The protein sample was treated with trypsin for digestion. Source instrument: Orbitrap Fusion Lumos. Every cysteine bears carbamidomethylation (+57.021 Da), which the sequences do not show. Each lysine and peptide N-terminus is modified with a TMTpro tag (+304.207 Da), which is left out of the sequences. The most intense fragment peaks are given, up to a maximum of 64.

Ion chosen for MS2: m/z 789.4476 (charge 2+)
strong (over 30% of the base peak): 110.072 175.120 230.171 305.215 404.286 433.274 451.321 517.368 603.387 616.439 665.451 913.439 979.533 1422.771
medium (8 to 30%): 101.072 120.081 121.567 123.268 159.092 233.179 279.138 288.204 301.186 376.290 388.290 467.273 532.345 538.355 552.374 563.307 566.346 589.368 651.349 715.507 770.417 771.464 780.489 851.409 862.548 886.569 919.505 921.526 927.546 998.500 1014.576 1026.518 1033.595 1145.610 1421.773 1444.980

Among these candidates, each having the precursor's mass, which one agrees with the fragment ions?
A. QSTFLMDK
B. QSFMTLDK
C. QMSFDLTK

C, that is, QMSFDLTK.

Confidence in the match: 99%
Ion assignments:
m/z 101.072: immonium Q
m/z 120.081: immonium F
m/z 305.215: cleaved tag
m/z 433.274: b1
m/z 451.321: y1
m/z 552.374: y2
m/z 651.349: b3
m/z 665.451: y3
m/z 780.489: y4
m/z 913.439: b5
m/z 927.546: y5
m/z 1014.576: y6
m/z 1026.518: b6
m/z 1145.610: y7